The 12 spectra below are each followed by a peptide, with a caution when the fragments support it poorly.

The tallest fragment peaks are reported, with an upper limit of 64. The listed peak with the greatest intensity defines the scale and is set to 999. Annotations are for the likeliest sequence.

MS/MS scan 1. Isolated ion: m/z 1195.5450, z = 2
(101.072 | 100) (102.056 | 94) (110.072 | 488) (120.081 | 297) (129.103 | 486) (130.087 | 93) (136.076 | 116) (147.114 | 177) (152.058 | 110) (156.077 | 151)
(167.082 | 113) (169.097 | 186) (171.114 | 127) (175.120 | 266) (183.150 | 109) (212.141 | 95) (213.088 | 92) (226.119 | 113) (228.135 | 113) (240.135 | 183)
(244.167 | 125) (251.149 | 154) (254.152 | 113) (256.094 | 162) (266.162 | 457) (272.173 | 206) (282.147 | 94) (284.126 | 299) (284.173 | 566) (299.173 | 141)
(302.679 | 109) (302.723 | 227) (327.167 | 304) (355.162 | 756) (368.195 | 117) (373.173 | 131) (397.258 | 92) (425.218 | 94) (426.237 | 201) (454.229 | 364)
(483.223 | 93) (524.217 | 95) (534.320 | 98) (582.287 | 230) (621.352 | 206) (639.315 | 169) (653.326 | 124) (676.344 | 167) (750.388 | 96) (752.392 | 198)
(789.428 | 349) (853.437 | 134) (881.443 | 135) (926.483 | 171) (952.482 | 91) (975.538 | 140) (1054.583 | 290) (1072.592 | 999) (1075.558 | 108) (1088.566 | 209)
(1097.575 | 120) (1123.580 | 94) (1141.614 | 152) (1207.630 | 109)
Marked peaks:
147.114: y1 +K
284.173: y2 +H
397.258: y3 +I
534.320: y4 +H
621.352: y5 +S
750.388: y6 +E
975.538: y8 +PK
1072.592: y9 +P
129.103: y1-18
130.087: y1-17
266.162: y2-18
1054.583: y9-18
1141.614: y10-98
284.126: b3-98
355.162: b4-98
454.229: b5-98
582.287: b6-98
639.315: b7-98
752.392: b8-98
881.443: b9-98
952.482: b10-98
171.114: internal AV
228.135: internal VQ
299.173: internal AVQ
676.344: internal PPKESH
101.072: immonium Q
102.056: immonium E
110.072: immonium H
Best candidate: VDS[Phospho]AVQGLEATS[Phospho]PPKESHIHK
Certainty: 0.85
Also possible: VDSAVQGLEAT[Phospho]S[Phospho]PPKESHIHK (confidence 0.10)
These differ only in where the modification sits.
Elemental formula: C96H158N28O39P2 | Mass error: +1.6 ppm

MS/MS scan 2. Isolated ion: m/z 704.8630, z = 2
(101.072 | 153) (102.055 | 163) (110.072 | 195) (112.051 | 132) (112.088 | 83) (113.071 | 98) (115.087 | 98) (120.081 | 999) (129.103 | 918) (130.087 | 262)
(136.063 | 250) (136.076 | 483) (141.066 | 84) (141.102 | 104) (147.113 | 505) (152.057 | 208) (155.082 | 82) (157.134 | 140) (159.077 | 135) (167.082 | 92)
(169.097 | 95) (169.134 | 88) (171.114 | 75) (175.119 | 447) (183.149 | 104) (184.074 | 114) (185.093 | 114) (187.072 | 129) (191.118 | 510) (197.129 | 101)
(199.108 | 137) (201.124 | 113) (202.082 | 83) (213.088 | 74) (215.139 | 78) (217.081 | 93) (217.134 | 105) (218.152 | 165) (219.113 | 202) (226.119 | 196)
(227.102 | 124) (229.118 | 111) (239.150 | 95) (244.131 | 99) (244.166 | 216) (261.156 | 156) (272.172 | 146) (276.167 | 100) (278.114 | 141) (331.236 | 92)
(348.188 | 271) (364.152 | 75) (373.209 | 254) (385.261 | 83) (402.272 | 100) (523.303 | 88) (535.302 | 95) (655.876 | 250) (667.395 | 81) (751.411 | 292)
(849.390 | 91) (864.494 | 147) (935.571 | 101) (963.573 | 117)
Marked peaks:
147.113: y1 +K
261.156: y2 +N
348.188: y3 +S
849.390: b7
129.103: y1-18
130.087: y1-17
244.131: y2-17
239.150: b2-17
523.303: b5-98
751.411: b7-98
864.494: b8-98
963.573: b9-98
655.876: precursor-98^2
112.088: immonium R-17
Best candidate: VRS[Phospho]PTLDLVSNK
Certainty: 0.65
Also possible: VRSPT[Phospho]LDLVSNK (confidence 0.30)
These differ only in where the modification sits.

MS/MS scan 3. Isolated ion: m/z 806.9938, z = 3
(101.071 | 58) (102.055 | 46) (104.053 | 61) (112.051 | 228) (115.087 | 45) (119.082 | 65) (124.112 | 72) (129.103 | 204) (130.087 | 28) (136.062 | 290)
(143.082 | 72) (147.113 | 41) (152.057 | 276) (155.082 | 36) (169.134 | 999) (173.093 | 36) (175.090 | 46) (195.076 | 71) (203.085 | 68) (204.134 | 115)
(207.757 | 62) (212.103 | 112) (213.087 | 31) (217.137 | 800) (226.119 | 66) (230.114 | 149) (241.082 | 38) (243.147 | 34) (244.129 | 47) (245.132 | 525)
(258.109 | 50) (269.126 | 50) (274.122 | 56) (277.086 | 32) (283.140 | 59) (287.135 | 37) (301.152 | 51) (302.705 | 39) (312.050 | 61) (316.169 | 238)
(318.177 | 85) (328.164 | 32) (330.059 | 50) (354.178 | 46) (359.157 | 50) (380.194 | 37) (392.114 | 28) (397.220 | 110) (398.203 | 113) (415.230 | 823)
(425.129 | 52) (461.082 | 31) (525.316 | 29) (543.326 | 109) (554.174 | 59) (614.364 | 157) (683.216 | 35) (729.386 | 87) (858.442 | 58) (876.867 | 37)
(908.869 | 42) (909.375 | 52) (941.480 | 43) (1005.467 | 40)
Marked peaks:
147.113: y1 +K
204.134: y2 +G
318.177: y3 +N
415.230: y4 +P
543.326: y5 +K
614.364: y6 +A
729.386: y7 +D
1005.467: y9 +M[Oxidation]E
245.132: b2 +LM
316.169: b3 +A
129.103: y1-18
130.087: y1-17
301.152: y3-17
397.220: y4-18
398.203: y4-17
217.137: a2
115.087: internal AA-28
143.082: internal AA
155.082: internal AT-18
173.093: internal AT
175.090: internal MA-28
203.085: internal MA
212.103: internal PN
226.119: internal AAT-18
230.114: internal TQ
244.129: internal AAT
258.109: internal QE
269.126: internal PNG
274.122: internal MAA
277.086: internal EM[Oxidation]
359.157: internal TQE
392.114: internal M[Oxidation]ED
101.071: immonium Q
102.055: immonium E
104.053: immonium M
Best candidate: LMAATQEES[Phospho]DEEM[Oxidation]EDAKPNGK
Certainty: 0.65
Also possible: LMAAT[Phospho]QEESDEEM[Oxidation]EDAKPNGK (confidence 0.30)
These differ only in where the modification sits.

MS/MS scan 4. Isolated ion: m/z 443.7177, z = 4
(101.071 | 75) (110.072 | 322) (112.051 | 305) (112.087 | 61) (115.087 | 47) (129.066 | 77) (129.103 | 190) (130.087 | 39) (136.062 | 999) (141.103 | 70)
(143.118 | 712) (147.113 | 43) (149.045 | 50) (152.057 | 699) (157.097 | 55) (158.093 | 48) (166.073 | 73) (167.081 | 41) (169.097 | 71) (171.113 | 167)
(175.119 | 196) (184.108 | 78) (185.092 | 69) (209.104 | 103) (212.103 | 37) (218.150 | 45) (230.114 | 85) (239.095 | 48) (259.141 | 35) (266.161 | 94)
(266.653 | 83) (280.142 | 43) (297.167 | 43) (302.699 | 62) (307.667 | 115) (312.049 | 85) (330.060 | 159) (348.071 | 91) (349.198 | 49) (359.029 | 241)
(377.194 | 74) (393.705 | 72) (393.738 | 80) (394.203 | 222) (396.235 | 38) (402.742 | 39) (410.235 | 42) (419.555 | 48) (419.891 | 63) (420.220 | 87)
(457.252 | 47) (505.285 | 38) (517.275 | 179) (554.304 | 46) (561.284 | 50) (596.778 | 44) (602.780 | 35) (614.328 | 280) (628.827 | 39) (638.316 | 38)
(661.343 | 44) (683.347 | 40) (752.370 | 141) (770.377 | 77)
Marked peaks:
175.119: y1 +R
420.220: y4 +SAS
517.275: y5 +P
259.141: y5^2
614.328: y6 +P
307.667: y6^2
602.780: y11^2
171.113: b2 +AV
158.093: y1-17
683.347: y7-98
770.377: y8-98
143.118: a2
212.103: internal GAT-18
230.114: internal GAT
280.142: internal AAH
377.194: internal PAAH
110.072: immonium H
112.087: immonium R-17
Best candidate: AVGATPAAHKSS[Phospho]PPSASR
Certainty: 0.75
Also possible: AVGATPAAHKS[Phospho]SPPSASR (confidence 0.10); AVGAT[Phospho]PAAHKSSPPSASR (confidence 0.05)
These differ only in where the modification sits.

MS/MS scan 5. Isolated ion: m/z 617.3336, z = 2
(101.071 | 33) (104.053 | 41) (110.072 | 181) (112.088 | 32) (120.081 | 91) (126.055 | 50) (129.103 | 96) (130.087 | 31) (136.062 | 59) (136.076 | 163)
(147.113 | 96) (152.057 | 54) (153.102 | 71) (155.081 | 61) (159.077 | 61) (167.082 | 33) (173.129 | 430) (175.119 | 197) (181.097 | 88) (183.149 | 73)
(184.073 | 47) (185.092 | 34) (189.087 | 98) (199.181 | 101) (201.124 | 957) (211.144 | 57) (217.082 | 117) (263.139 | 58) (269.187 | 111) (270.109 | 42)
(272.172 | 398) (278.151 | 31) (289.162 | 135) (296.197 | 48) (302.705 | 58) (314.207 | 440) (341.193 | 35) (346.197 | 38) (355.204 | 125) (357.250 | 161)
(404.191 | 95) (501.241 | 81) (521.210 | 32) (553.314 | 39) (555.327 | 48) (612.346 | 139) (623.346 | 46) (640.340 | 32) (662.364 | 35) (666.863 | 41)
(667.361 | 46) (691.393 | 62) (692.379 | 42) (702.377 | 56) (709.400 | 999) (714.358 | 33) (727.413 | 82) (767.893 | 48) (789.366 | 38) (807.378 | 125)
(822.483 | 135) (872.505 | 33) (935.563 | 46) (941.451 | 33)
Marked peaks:
175.119: y1 +R
272.172: y2 +P
807.378: y7
404.191: y7^2
201.124: b2 +SL
314.207: b3 +I
341.193: y3-98
555.327: y5-98
612.346: y6-98
709.400: y7-98
789.366: y7-18
355.204: y7-98^2
822.483: y8-98
935.563: y9-98
296.197: b3-18
173.129: a2
155.081: internal PG
159.077: internal GT
183.149: internal LP-28
211.144: internal LP
112.088: immonium R-17
Best candidate: SLILPGTIS[Phospho]PR
Certainty: 0.95
Elemental formula: C52H93N14O18P | Mass error: -0.3 ppm

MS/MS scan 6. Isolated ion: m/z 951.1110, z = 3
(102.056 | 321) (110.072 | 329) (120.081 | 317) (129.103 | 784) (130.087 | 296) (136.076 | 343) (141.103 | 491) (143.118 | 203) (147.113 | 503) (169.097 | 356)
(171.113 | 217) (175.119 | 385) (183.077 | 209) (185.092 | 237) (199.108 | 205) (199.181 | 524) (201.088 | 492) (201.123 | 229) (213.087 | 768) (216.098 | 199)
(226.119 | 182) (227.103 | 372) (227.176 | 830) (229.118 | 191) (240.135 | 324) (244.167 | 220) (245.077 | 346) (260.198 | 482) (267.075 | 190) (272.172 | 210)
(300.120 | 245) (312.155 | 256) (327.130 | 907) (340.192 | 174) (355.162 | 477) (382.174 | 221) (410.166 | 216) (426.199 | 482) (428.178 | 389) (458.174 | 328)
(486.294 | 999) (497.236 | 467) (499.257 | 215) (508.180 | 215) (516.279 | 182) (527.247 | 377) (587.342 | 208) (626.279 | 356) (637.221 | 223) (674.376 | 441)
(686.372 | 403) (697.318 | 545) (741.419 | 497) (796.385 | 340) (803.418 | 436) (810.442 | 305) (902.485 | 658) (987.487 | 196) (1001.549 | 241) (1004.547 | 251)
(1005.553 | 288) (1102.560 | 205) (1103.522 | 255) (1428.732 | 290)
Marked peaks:
147.113: y1 +K
260.198: y2 +L
486.294: y4 +PE
587.342: y5 +T
674.376: y6 +S
803.418: y7 +E
902.485: y8 +V
1001.549: y9 +V
1428.732: y13
267.075: b2 +S[Phospho]V
129.103: y1-18
130.087: y1-17
169.097: b2-98
240.135: b3-98
355.162: b4-98
426.199: b5-98
497.236: b6-98
626.279: b7-98
697.318: b8-98
796.385: b9-98
300.120: internal PDS
428.178: internal PDSQ
527.247: internal PDSQV
102.056: immonium E
Best candidate: S[Phospho]VADAAEAVETVAEPDSQVVESTPELK
Certainty: 0.99
Elemental formula: C117H192N29O51P | Mass error: +1.8 ppm

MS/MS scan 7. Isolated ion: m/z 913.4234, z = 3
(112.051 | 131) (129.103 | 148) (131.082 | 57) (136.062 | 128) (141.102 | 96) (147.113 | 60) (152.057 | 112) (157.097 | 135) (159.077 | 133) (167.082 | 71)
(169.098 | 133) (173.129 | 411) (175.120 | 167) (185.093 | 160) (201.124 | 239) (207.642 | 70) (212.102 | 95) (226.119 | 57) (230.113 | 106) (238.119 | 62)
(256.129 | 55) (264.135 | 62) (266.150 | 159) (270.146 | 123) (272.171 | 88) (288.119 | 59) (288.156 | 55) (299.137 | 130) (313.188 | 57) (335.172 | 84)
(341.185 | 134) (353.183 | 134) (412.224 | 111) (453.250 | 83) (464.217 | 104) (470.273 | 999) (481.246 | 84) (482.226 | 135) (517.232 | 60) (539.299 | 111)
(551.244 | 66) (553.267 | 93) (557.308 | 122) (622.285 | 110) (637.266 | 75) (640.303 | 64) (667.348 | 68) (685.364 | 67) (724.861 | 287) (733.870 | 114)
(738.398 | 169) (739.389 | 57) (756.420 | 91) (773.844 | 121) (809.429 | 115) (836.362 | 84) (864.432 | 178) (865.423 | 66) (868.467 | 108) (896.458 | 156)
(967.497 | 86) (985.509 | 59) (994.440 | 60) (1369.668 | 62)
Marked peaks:
175.120: y1 +R
470.273: y4 +PPT
637.266: y5 +S[Phospho]
836.362: y7 +AQ
994.440: y9 +SA
773.844: y15^2
201.124: b2 +SI
288.156: b3 +S
453.250: y4-17
539.299: y5-98
667.348: y6-98
738.398: y7-98
809.429: y8-98
896.458: y9-98
967.497: y10-98
724.861: y15-98^2
270.146: b3-18
341.185: b4-18
412.224: b5-18
173.129: a2
131.082: internal SA-28
141.102: internal PA-28
157.097: internal SP-28
159.077: internal SA
167.082: internal SP-18
169.098: internal PA
185.093: internal SP
212.102: internal SAA-18
230.113: internal SAA
238.119: internal PAS-18
256.129: internal PAS
266.150: internal PPA
288.119: internal SAE
353.183: internal SPPA
482.226: internal PPASE
553.267: internal PPASEA
Best candidate: SISAASAESSTISPPASEASAAQS[Phospho]PPTR
Certainty: 0.80
Also possible: SISAASAESSTISPPASEAS[Phospho]AAQSPPTR (confidence 0.05)
These differ only in where the modification sits.

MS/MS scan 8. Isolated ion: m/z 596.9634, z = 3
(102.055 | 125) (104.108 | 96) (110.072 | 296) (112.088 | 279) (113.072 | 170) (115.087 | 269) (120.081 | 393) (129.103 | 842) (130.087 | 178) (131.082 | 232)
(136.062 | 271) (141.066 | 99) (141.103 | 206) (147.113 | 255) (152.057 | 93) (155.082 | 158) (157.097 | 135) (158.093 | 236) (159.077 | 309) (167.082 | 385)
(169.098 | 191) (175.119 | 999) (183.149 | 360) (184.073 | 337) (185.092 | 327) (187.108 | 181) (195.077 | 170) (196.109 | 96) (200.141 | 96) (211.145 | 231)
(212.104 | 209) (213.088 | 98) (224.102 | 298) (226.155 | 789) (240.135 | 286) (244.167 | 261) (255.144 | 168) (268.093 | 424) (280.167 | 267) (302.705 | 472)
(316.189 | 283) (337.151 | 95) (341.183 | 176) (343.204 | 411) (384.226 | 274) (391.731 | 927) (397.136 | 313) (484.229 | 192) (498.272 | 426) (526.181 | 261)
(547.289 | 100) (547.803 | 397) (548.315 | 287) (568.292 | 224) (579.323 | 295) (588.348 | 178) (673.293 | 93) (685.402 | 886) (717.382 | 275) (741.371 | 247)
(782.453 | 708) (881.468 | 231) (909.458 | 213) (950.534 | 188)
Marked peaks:
175.119: y1 +R
588.348: y5
685.402: y6 +P
343.204: y6^2
782.453: y7 +P
391.731: y7^2
159.077: b2 +GT
158.093: y1-17
717.382: y14-98^2
141.066: b2-18
240.135: b3-18
741.371: b8-98
909.458: b10-98
131.082: a2
112.088: immonium R-17
Best candidate: GTVSGRNS[Phospho]PAPPSVLNR
Certainty: 0.80
Also possible: GTVS[Phospho]GRNSPAPPSVLNR (confidence 0.10)
These differ only in where the modification sits.

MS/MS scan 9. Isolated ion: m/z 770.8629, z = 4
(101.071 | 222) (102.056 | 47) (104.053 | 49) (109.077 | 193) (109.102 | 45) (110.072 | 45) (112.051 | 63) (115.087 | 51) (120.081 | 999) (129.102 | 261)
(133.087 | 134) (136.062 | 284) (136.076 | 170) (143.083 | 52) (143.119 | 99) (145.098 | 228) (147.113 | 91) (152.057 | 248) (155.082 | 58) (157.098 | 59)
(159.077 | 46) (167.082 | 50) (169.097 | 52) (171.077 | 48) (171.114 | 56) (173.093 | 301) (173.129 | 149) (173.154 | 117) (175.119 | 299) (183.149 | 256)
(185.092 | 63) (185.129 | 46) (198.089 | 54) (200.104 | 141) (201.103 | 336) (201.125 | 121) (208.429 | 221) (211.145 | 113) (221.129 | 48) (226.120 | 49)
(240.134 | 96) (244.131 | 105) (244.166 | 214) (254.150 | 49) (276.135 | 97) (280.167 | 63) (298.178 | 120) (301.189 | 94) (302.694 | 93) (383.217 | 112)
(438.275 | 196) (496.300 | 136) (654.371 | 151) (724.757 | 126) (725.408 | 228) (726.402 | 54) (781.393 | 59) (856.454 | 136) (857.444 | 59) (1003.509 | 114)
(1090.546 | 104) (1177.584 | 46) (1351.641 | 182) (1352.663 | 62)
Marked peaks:
175.119: y1 +R
383.217: y3 +AH
496.300: y4 +L
654.371: y6 +SA
725.408: y7 +A
856.454: y8 +M
1003.509: y9 +F
1090.546: y10 +S
1177.584: y11 +S
1351.641: y13 +SS
781.393: y15^2 +PI
173.093: b2 +TA
244.131: b3 +A
155.082: b2-18
226.120: b3-18
145.098: a2
280.167: internal SPI-18
298.178: internal SPI
101.071: immonium Q
104.053: immonium M
110.072: immonium H
120.081: immonium F
Best candidate: TAAQFSVS[Phospho]PSTFQSPISSSSFMASALAHR
Certainty: 0.40
Also possible: TAAQFSVSPSTFQS[Phospho]PISSSSFMASALAHR (confidence 0.30); TAAQFS[Phospho]VSPSTFQSPISSSSFMASALAHR (confidence 0.10); TAAQFSVSPS[Phospho]TFQSPISSSSFMASALAHR (confidence 0.05)
These differ only in where the modification sits.

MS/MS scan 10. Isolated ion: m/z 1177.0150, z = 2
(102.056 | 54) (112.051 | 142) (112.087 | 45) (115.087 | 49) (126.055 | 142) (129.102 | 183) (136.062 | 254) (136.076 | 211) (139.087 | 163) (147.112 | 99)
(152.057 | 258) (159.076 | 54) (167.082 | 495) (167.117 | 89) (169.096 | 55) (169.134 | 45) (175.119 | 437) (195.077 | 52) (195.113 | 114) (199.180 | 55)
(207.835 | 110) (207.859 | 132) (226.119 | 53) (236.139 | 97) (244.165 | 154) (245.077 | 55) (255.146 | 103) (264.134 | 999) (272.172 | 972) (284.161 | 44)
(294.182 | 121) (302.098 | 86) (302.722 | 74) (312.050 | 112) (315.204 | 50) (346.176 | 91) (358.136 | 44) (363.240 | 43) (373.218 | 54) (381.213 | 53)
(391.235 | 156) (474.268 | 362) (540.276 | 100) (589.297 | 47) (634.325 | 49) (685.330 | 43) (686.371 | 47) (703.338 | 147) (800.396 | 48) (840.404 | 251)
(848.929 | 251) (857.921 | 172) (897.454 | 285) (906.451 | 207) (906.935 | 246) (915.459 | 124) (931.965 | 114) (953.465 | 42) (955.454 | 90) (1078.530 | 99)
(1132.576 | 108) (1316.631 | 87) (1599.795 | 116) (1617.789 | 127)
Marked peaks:
175.119: y1 +R
272.172: y2 +P
373.218: y3 +T
474.268: y4 +T
589.297: y5 +D
703.338: y6 +N
840.404: y7 +H
953.465: y8 +L
906.935: y16^2
955.454: y17^2 +P
255.146: y2-17
685.330: y6-18
1617.789: y15-98
857.921: y16-98^2
906.451: y17-98^2
346.176: b3-98
540.276: b5-98
284.161: internal PVS
294.182: internal PPV
381.213: internal PPVS
391.235: internal PPPV
112.087: immonium R-17
136.076: immonium Y
Best candidate: IYS[Phospho]PPPVSSS[Phospho]PQLHNDTTPR
Certainty: 0.50
Also possible: IYS[Phospho]PPPVSS[Phospho]SPQLHNDTTPR (confidence 0.30); IYS[Phospho]PPPVS[Phospho]SSPQLHNDTTPR (confidence 0.20)
These differ only in where the modification sits.

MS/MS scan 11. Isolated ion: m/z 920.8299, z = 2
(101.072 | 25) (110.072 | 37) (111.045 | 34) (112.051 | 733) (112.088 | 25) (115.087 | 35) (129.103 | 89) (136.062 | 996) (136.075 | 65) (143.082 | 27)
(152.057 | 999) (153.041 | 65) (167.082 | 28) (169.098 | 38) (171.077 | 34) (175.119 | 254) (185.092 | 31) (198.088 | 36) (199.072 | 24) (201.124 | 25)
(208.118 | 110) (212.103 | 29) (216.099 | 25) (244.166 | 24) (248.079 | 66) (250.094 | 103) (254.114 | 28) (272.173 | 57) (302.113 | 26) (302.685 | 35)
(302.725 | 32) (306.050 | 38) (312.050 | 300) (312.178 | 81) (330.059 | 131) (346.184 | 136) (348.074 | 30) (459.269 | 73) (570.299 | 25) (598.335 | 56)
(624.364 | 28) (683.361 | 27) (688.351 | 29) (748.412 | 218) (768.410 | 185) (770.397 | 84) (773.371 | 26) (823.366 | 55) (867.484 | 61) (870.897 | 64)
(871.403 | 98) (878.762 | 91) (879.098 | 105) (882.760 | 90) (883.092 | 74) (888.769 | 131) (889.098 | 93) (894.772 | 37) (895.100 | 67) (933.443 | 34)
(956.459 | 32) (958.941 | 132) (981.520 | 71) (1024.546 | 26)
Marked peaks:
175.119: y1 +R
346.184: y3 +GN
459.269: y4 +I
683.361: y6 +SH
770.397: y7 +S
216.099: b2 +NT
198.088: b2-18
199.072: b2-17
110.072: immonium H
112.088: immonium R-17
136.075: immonium Y
Best candidate: NTGDS[Phospho]GS[Phospho]EYSSHIGNR
Certainty: 0.70
Also possible: NT[Phospho]GDSGS[Phospho]EYSSHIGNR (confidence 0.05)
These differ only in where the modification sits.

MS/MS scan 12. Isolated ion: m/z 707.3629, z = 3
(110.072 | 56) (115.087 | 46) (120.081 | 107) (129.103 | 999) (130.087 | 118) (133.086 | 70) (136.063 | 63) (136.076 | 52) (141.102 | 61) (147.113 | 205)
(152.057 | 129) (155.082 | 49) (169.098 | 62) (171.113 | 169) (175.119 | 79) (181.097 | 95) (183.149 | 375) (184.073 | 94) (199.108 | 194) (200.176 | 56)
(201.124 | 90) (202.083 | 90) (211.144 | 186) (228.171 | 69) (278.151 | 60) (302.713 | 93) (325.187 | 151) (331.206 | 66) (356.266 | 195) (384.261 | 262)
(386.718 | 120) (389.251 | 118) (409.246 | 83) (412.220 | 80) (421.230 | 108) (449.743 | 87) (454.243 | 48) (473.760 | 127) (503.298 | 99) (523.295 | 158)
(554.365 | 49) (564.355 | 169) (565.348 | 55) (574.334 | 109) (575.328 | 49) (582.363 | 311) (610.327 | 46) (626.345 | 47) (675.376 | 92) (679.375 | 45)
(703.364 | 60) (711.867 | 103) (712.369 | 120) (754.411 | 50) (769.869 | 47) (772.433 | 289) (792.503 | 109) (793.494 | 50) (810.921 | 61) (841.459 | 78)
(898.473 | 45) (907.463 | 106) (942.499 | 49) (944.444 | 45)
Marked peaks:
147.113: y1 +K
389.251: y4 +GGK
503.298: y5 +N
574.334: y6 +A
675.376: y7 +T
772.433: y8 +P
386.718: y8^2
769.869: y15^2
228.171: b2 +KV
384.261: b4 +GV
582.363: b6 +PT
792.503: b8 +PI
129.103: y1-18
130.087: y1-17
754.411: y8-18
841.459: y9-98
421.230: y9-98^2
942.499: y10-98
211.144: b2-17
564.355: b6-18
331.206: b7-18^2
200.176: a2
356.266: a4
554.365: a6
325.187: internal PIN
409.246: internal PTPI
412.220: internal PINS
Best candidate: KVGVPTPINSSTS[Phospho]PTANGGKK
Certainty: 0.98
Elemental formula: C87H151N26O33P | Mass error: -0.3 ppm | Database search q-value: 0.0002

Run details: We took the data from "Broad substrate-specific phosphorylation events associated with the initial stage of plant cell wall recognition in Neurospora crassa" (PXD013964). Sampled organism(s): Neurospora crassa. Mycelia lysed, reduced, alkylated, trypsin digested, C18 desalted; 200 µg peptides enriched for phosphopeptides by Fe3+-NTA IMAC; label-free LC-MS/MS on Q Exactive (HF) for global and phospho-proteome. Protease used: trypsin.